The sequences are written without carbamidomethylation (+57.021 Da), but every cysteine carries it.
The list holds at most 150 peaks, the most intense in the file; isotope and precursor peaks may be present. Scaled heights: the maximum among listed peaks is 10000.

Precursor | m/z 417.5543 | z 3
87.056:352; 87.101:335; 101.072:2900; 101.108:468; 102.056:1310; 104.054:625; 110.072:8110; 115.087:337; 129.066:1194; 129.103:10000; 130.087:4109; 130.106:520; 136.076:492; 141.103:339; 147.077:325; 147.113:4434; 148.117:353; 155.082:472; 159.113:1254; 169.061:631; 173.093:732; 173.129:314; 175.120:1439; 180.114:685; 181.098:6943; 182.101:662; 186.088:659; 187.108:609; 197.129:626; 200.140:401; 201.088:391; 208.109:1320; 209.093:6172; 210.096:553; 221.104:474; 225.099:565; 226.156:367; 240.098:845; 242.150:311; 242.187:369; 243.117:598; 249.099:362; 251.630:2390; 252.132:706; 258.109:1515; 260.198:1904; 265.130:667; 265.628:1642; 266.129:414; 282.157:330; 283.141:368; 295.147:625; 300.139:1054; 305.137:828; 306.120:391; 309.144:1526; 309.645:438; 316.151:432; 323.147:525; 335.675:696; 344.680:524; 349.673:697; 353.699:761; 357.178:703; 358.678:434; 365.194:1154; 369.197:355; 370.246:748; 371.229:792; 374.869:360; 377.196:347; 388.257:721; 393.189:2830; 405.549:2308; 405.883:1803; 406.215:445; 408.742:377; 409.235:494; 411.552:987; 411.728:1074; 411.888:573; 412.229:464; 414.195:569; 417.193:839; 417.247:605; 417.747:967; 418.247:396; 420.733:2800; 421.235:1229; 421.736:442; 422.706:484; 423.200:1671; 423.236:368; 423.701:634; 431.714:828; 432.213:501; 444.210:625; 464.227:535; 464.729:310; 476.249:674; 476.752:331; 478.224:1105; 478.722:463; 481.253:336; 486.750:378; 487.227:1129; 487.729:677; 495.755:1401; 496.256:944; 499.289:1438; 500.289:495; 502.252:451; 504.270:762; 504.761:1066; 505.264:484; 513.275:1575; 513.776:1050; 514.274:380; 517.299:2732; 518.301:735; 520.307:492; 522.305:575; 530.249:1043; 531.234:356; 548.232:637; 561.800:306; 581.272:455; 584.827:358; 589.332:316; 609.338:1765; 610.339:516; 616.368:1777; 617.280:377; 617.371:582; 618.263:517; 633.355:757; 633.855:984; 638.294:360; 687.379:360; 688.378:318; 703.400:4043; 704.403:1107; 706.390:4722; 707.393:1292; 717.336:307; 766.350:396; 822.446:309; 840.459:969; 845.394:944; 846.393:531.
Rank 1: QPGQHSVEQLK 0.99
Mass error: -0.3 ppm
Matched intensity: 62%
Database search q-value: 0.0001
Protein: Carnitine O-palmitoyltransferase 2, mitochondrial (CPT2, A0A671UYL3)
Protein positions: 529-539
Taxon: Sparus aurata
Order not fixed by the main ion series: none
Labelled peaks:
101.072  a1
101.108  immonium K
102.056  immonium E
110.072  immonium H
129.103  y1-H2O
130.087  y1-NH3
130.106  y1-H2O isotope
147.113  y1
148.117  y1 isotope
155.082  internal-PG
159.113  internal-SV-CO
186.088  internal-GQ
187.108  internal-SV
208.109  b2-H2O
209.093  b2-NH3
210.096  b2-NH3 isotope
225.099  internal-HS
240.098  internal-EQ-H2O
242.150  internal-QL
242.187  y2-H2O
258.109  internal-EQ
260.198  y2
265.130  b3-H2O
265.628  b5-H2O++
266.129  b5-H2O++ isotope
283.141  b3
309.144  b6-H2O++
309.645  b6-H2O++ isotope
316.151  internal-SVE
323.147  internal-GQH
357.178  internal-VEQ
358.678  b7-H2O++
370.246  y3-H2O
371.229  y3-NH3
374.869  y10+++
388.257  y3
393.189  b4-H2O
411.552  precursor-H2O+++
411.728  y7-H2O++
411.888  precursor-H2O+++ isotope
412.229  y7-H2O++ isotope
420.733  y7++
421.235  y7++ isotope
421.736  y7++ 2nd isotope
423.200  b8-H2O++
423.701  b8-H2O++ isotope
444.210  internal-SVEQ
476.249  y8-NH3++
476.752  y8-NH3++ isotope
487.227  b9-H2O++
487.729  b9-H2O++ isotope
499.289  y4-H2O
500.289  y4-H2O isotope
504.270  y9-H2O++
504.761  y9-NH3++
505.264  y9-NH3++ isotope
513.275  y9++
513.776  y9++ isotope
514.274  y9++ 2nd isotope
517.299  y4
518.301  y4 isotope
530.249  b5-H2O
531.234  b5-NH3
561.800  y10++
616.368  y5
617.280  b6-H2O
617.371  y5 isotope
618.263  b6-NH3
703.400  y6
704.403  y6 isotope
717.336  b7-NH3
822.446  y7-H2O
840.459  y7
845.394  b8-H2O
846.393  b8-H2O isotope

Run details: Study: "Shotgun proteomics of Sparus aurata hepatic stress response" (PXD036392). Origin (species): Sparus aurata. The sample: material: liver; trial: net handling; time: 45 days. The peptides result from digestion with trypsin. What were the spectra measured on? Q Exactive.